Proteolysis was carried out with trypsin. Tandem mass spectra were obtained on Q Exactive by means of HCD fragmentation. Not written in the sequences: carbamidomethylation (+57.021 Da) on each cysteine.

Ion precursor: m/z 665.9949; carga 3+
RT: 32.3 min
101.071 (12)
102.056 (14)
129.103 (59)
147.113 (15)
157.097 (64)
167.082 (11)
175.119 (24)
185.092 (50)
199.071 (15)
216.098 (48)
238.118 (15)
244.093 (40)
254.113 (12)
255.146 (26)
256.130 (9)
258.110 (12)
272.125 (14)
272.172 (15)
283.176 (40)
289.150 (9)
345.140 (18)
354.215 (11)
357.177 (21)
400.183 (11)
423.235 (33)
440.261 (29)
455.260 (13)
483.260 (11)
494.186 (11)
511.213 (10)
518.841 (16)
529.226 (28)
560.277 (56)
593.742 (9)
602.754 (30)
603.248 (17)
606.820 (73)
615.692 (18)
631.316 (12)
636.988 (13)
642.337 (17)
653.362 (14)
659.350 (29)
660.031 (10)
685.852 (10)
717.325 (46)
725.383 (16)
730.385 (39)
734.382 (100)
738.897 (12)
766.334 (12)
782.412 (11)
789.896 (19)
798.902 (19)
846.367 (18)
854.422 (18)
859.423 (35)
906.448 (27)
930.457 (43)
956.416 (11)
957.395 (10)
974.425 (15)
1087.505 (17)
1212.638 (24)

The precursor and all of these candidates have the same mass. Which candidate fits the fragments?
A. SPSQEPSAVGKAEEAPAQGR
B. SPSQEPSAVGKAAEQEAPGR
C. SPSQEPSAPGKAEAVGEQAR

C, that is, SPSQEPSAPGKAEAVGEQAR. Counting the matched b and y ions gives 12 for A, 12 for B and 17 for C.

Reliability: very high, 99%
Explained peaks: 101.071 imm Q, 102.056 imm E, 157.097 a2, 167.082 b2-H2O, 175.119 y1, 185.092 b2, 216.098 internal SQ, 238.118 internal PSA-H2O, 254.113 b3-H2O, 256.130 internal PSA, 258.110 internal QE, 272.125 b3, 283.176 internal PGK, 345.140 internal SQE, 354.215 internal APGK, 357.177 internal EAVG, 400.183 b4, 483.260 internal PGKAE, 511.213 b5-H2O, 529.226 b5, 560.277 y5, 606.820 y12++, 636.988 y19+++, 642.337 y13++, 659.350 y6, 685.852 y14++, 725.383 y15-H2O++, 730.385 y7, 734.382 y15++, 766.334 b8-H2O, 789.896 y16-H2O++, 798.902 y16++, 854.422 y17-NH3++, 859.423 y8, 906.448 y18++, 930.457 y9, 1212.638 y12